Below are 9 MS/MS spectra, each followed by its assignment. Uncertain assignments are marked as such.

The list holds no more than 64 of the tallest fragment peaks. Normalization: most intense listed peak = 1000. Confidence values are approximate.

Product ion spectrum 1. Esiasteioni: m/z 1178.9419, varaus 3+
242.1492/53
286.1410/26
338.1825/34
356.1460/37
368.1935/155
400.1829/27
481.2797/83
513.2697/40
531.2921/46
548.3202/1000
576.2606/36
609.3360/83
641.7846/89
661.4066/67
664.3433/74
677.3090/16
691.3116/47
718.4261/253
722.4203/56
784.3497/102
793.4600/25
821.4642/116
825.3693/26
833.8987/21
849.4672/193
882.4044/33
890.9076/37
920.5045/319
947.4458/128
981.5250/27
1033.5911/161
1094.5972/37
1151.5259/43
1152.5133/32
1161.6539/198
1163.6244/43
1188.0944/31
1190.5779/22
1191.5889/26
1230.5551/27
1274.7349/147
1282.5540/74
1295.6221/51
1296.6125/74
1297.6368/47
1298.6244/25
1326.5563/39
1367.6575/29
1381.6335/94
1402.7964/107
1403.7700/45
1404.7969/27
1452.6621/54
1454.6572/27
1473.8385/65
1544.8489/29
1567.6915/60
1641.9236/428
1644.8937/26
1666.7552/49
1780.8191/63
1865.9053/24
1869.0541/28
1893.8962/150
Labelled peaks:
  242.1492 b2
  286.1410 int VAD
  338.1825 y2
  368.1935 int PAAQ
  400.1829 int ADVN
  481.2797 int PAAQL
  531.2921 y4-NH3
  548.3202 y4
  576.2606 b9 2+
  609.3360 int PAAQLQ
  641.7846 b10 2+
  661.4066 y5
  664.3433 b5
  691.3116 b11 2+
  718.4261 y6
  784.3497 b13 2+
  821.4642 y15 2+
  825.3693 b14-NH3 2+
  849.4672 y7
  882.4044 b15-NH3 2+
  890.9076 b15 2+
  920.5045 y8
  947.4458 b16 2+
  1033.5911 y9
  1151.5259 b9
  1161.6539 y10
  1274.7349 y11
  1282.5540 b10
  1381.6335 b11
  1402.7964 y12
  1452.6621 b12
  1473.8385 y13
  1544.8489 y14
  1567.6915 b13
  1641.9236 y15
  1666.7552 b14
  1780.8191 b15
  1865.9053 a16
  1869.0541 y17
  1893.8962 b16
Proposed peptide: LQVEH(+57.02)PC(+57.02)TEMVADVNLPAAQLQIAMGIPLYR
Estimated probability: 50%
Not ruled out: LQVE(+57.02)HPC(+57.02)TEMVADVNLPAAQLQIAMGIPLYR [25%]
The doubt is over which residue is modified.

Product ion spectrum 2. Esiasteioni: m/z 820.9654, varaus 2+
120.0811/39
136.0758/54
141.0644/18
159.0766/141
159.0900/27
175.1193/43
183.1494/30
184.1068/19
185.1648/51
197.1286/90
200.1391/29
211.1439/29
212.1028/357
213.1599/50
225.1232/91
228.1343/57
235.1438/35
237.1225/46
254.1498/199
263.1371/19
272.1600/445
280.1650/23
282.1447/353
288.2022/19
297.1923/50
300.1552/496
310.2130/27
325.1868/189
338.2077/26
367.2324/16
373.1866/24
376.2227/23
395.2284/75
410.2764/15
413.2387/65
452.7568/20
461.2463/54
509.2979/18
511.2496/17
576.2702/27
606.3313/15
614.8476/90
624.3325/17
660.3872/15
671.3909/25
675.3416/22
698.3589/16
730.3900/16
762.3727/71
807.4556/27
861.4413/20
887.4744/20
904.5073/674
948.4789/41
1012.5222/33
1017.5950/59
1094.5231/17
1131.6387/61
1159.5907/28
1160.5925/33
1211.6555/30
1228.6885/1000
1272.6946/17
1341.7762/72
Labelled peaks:
  120.0811 imm. F
  159.0766 a1
  175.1193 y1
  183.1494 int IP-CO
  184.1068 int PN-CO
  200.1391 int NI-CO
  211.1439 int IP
  212.1028 int PN
  228.1343 int NI
  272.1600 a2
  282.1447 b2-H2O
  288.2022 y2
  300.1552 b2
  325.1868 int IPN
  373.1866 int PFQ
  395.2284 b3-H2O
  413.2387 b3
  452.7568 y7 2+
  509.2979 y8 2+
  606.3313 b5-H2O
  614.8476 y10 2+
  624.3325 b5
  660.3872 y5
  671.3909 y11 2+
  807.4556 y6
  887.4744 y7-NH3
  904.5073 y7
  1017.5950 y8
  1131.6387 y9
  1211.6555 y10-NH3
  1228.6885 y10
  1341.7762 y11
Proposed peptide: E(+57.02)LIPNIPFQMLLR
Estimated probability: 50%
Not ruled out: (+57.02)-ELIPNIPFQMLLR [15%]
The doubt is over which residue is modified.

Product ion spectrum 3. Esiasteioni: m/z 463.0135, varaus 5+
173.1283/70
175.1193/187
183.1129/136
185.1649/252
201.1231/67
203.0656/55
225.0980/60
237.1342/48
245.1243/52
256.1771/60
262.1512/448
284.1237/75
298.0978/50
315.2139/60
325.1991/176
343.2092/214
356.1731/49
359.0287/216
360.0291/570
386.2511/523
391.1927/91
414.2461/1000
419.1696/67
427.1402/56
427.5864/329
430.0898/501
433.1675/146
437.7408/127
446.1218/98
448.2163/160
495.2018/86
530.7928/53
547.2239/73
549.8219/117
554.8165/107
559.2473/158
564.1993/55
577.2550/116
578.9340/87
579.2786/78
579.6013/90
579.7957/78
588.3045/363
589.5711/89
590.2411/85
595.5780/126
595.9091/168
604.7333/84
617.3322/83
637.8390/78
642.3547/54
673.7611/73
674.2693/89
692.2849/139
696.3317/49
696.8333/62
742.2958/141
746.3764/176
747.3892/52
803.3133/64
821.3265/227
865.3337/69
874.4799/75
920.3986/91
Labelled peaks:
  175.1193 y1
  203.0656 int N(+0.98)S
  237.1342 int VH
  245.1243 y2-NH3
  256.1771 b2
  262.1512 y2
  298.0978 int HC(+57.02)
  315.2139 a3
  325.1991 b3-H2O
  343.2092 b3
  386.2511 a4
  391.1927 y3
  414.2461 b4
  427.1402 int HC(+57.02)E
  448.2163 y4
  495.2018 y12 3+
  559.2473 y5-H2O
  564.1993 int HC(+57.02)EH
  577.2550 y5
  578.9340 b15 3+
  595.5780 y15 3+
  595.9091 y15 3+ 13C
  642.3547 b6
  673.7611 y11 2+
  674.2693 y6-H2O
  692.2849 y6
  696.3317 b12 2+
  696.8333 b12 2+ 13C
  742.2958 y12 2+
  803.3133 y7-H2O
  821.3265 y7
  920.3986 y8
Proposed peptide: RVSALN(+0.98)SVHC(+57.02)EHVEDEGESR
Estimated probability: 98%
Intensity explained: 52%
Cleavages seen: 15 of 19
From protein: Acetyl-CoA carboxylase 1 (ACACA, Q13085)
Location: 1760-1779
Organism: Homo sapiens

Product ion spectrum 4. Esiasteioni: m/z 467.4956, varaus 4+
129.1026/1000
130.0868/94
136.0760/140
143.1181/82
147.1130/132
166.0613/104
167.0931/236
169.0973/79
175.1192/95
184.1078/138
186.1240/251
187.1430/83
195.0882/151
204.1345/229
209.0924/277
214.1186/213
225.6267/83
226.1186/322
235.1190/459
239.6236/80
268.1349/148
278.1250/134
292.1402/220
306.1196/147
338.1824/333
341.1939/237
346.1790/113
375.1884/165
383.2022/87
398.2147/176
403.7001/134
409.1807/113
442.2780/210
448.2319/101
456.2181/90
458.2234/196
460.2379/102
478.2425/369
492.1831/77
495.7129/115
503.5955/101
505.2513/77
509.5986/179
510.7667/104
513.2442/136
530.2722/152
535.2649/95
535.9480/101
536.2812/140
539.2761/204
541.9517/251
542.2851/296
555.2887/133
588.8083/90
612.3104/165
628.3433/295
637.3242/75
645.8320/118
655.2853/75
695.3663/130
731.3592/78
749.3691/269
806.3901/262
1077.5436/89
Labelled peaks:
  129.1026 y1-H2O
  130.0868 y1-NH3
  147.1130 y1
  167.0931 int GH-CO
  186.1240 y2-H2O
  195.0882 int GH
  204.1345 y2
  214.1186 int VN
  226.1186 b2-H2O
  235.1190 int PH
  239.6236 b4 2+
  346.1790 b6 2+
  375.1884 y6 2+
  398.2147 y3
  403.7001 y7 2+
  409.1807 int VDH(+57.02)
  448.2319 int PHVN
  460.2379 y8 2+
  478.2425 b4
  509.5986 y14 3+
  510.7667 y9 2+
  513.2442 y4
  530.2722 y10-H2O 2+
  539.2761 y10 2+
  541.9517 y15 3+
  542.2851 y15 3+ 13C
  555.2887 b15 3+
  588.8083 y11 2+
  612.3104 y5
  637.3242 y12-NH3 2+
  645.8320 y12 2+
  695.3663 y13 2+
  731.3592 y6-H2O
  749.3691 y6
  806.3901 y7
  1077.5436 y10
Proposed peptide: DKPHVNVGTIGHVDH(+57.02)GK
Estimated probability: 40%
Not ruled out: DKPHVNVGTIGH(+57.02)VDHGK [25%]; DKPHVNVGTIGHVD(+57.02)HGK [10%]
The doubt is over which residue is modified.

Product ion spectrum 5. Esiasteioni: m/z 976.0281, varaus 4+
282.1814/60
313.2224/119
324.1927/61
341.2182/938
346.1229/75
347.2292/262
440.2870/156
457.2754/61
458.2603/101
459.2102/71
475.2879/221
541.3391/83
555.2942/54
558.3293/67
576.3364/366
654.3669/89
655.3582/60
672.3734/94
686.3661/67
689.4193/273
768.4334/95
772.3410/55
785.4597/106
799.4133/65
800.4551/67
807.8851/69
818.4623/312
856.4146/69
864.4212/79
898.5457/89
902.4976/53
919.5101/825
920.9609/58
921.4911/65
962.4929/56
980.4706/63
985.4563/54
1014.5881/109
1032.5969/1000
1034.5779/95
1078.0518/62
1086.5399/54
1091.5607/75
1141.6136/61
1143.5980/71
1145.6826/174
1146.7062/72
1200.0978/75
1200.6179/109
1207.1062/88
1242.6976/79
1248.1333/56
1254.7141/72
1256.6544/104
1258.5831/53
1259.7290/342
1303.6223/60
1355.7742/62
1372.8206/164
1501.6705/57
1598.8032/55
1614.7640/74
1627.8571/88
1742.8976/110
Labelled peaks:
  313.2224 a3
  324.1927 b3-NH3
  341.2182 b3
  346.1229 int TDE
  347.2292 y3
  440.2870 b4
  457.2754 y4-H2O
  458.2603 y4-NH3
  459.2102 int LTDE
  475.2879 y4
  541.3391 b5
  558.3293 y5-H2O
  576.3364 y5
  654.3669 b6-H2O
  672.3734 b6
  689.4193 y6
  768.4334 b7-NH3
  785.4597 b7
  800.4551 y7-H2O
  818.4623 y7
  898.5457 b8
  919.5101 y8
  1014.5881 y9-H2O
  1032.5969 y9
  1145.6826 y10
  1242.6976 y11-NH3
  1254.7141 b11
  1259.7290 y11
  1355.7742 y12-NH3
  1372.8206 y12
  1627.8571 b14
  1742.8976 b15
Proposed peptide: NLLVTMLIDQLC(+57.02)GRDP(+15.99)TLTDELLNILTELTQLSK picked at isotope +1
Estimated probability: 99%
Intensity explained: 76%
Cleavages seen: 19 of 33
From protein: Acetyl-CoA carboxylase 1 (ACACA, Q13085)
Location: 1038-1071
Organism: Homo sapiens

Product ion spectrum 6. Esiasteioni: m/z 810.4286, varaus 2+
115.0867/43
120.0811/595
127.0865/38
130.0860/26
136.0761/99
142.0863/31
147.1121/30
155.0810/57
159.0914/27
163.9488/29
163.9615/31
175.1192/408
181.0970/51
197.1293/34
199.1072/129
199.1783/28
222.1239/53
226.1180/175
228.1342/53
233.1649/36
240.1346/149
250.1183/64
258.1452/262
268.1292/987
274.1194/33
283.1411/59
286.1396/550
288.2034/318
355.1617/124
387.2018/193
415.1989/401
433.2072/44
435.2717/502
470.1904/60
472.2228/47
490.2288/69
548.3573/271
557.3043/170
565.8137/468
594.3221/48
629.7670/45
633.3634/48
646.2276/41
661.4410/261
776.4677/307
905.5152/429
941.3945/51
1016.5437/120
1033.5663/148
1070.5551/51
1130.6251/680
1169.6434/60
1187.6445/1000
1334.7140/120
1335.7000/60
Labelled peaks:
  120.0811 imm. F
  127.0865 int GP-CO
  142.0863 b1
  155.0810 int GP
  175.1192 y1
  181.0970 b2-H2O
  199.1072 b2
  226.1180 int PQ
  258.1452 a3
  268.1292 b3-H2O
  283.1411 int GPQ
  286.1396 b3
  288.2034 y2
  355.1617 int PQE
  415.1989 b4-H2O
  433.2072 b4
  435.2717 y3
  470.1904 int PQED
  472.2228 b5-H2O
  490.2288 b5
  548.3573 y4
  557.3043 y9-NH3 2+
  565.8137 y9 2+
  594.3221 y10 2+
  661.4410 y5
  776.4677 y6
  905.5152 y7
  941.3945 b9-H2O
  1016.5437 y8-NH3
  1033.5663 y8
  1130.6251 y9
  1169.6434 y10-H2O
  1187.6445 y10
  1334.7140 y11
Proposed peptide: (+27.99)-IGSFGPQEDLLFLR
Estimated probability: 90%
Intensity explained: 89%
Cleavages seen: 13 of 13
From protein: Acetyl-CoA carboxylase 1 (ACACA, Q13085)
Location: 1688-1701
Organism: Homo sapiens

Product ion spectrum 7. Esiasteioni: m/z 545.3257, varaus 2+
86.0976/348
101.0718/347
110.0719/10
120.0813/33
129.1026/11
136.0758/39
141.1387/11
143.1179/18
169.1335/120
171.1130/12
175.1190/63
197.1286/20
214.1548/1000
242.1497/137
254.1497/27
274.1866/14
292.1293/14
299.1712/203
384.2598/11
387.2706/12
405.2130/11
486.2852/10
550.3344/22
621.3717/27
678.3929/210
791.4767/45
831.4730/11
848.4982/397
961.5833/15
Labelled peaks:
  86.0976 imm. L/I
  101.0718 a1
  136.0758 imm. Y
  143.1179 int IG-CO
  171.1130 int IG
  175.1190 y1
  214.1548 a2
  242.1497 b2
  274.1866 y2
  292.1293 int GAY
  299.1712 b3
  387.2706 y3
  405.2130 int IGAY
  550.3344 y4
  621.3717 y5
  678.3929 y6
  791.4767 y7
  831.4730 y8-NH3
  848.4982 y8
  961.5833 y9
Proposed peptide: (+57.02)-AIGIGAYLVR
Estimated probability: 80%

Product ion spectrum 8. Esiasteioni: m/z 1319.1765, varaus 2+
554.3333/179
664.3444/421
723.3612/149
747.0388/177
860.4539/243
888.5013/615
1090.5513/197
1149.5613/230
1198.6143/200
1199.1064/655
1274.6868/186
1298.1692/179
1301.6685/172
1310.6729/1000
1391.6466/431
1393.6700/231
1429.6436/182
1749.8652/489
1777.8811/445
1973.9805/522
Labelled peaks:
  664.3444 b5
  860.4539 b7
  888.5013 y7
  1090.5513 b9
  1198.6143 y20 2+
  1274.6868 y11
  1310.6729 parent-NH3 2+
  1749.8652 b15
  1777.8811 y15
  1973.9805 y17
Proposed peptide: LQVEH(+57.02)PVTEC(+57.02)ITGLDLVQEMIR
Estimated probability: 20%
Not ruled out: LQVE(+57.02)HPVTEC(+57.02)ITGLDLVQEMIR [10%]; (+57.02)-LQVEHPVTEC(+57.02)ITGLDLVQEMIR [5%]
The doubt is over which residue is modified.

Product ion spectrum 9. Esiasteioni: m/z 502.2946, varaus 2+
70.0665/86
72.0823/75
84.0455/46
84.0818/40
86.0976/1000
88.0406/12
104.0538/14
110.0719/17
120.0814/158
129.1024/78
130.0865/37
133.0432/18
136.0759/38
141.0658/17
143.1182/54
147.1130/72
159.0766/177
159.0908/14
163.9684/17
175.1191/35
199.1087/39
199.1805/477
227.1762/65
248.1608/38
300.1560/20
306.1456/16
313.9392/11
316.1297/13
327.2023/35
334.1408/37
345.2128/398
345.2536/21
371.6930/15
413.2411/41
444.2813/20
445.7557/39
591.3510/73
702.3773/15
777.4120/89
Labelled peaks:
  70.0665 imm. P
  72.0823 imm. V
  84.0818 imm. K-NH3
  86.0976 imm. L/I
  120.0814 imm. F
  129.1024 y1-H2O
  130.0865 y1-NH3
  147.1130 y1
  199.1087 int PT
  199.1805 a2
  227.1762 b2
  248.1608 y2
  300.1560 int IE(+57.02)
  306.1456 int E(+57.02)F-CO
  316.1297 int E(+57.02)F-H2O
  327.2023 y3-H2O
  334.1408 int E(+57.02)F
  345.2128 y3
  413.2411 b3
  444.2813 y4
  445.7557 y7 2+
  591.3510 y5
  777.4120 y6
Proposed peptide: IIE(+57.02)FVPTK
Estimated probability: 85%
Intensity explained: 85%
Cleavages seen: 7 of 7
From protein: Acetyl-CoA carboxylase 1 (ACACA, Q13085)
Location: 1922-1929
Organism: Homo sapiens

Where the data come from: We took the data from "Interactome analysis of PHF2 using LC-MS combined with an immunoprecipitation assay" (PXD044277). Biological source: Homo sapiens. Conditions of this sample: strain: HepG2; material: cells; genotype: overexpression of Flag/SBP-tagged PHF2; extract: streptavidin affinity pull-down; treatment: bait: Flag/SBP-PHF2. Proteins were subjected to digestion with trypsin. Fragment spectra were generated by HCD and measured on Q Exactive.